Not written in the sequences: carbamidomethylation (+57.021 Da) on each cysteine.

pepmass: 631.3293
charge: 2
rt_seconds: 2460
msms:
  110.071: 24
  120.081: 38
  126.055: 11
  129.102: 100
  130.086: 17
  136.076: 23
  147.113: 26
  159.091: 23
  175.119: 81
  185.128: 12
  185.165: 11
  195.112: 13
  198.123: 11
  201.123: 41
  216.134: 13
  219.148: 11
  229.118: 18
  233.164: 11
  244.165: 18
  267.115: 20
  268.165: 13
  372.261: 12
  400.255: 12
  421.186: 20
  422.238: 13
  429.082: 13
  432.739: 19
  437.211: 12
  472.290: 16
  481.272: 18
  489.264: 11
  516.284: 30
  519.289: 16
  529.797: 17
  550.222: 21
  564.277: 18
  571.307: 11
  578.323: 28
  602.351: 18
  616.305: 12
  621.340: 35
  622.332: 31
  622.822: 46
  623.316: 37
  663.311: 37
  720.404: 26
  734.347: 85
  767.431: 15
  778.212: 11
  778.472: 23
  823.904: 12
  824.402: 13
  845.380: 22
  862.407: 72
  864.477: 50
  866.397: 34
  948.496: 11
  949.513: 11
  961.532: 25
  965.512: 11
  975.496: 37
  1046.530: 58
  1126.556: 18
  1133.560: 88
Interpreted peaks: 175.119 -> y1 +R, 421.186 -> y3 +MD, 550.222 -> y4 +E, 663.311 -> y5 +L, 734.347 -> y6 +A, 862.407 -> y7 +Q, 975.496 -> y8 +L, 1046.530 -> y9 +A, 1133.560 -> y10 +S, 216.134 -> b2 +KS, 400.255 -> b4 +AL, 845.380 -> y7-NH3, 198.123 -> b2-H2O, 372.261 -> a4, 622.332 -> prec-H2O^2, 622.822 -> prec-NH3^2
Possible identities:
#1 KSALQALEMDR (99%)
Elemental formula: C52H92N16O18S; Calculated mass: 1260.6496 Da; Share of listed intensity explained: 39%; Backbone bonds with an ion: 9 of 10; From protein: Spliceosome associated factor 3, U4/U6 recycling protein (SART3, Q15020); Location: 757-767; Observed mass: 1260.644 Da; Order not shown by the fragments: M9-D10

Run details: In terms of species, the sample is from Homo sapiens. The fragmentation method was HCD.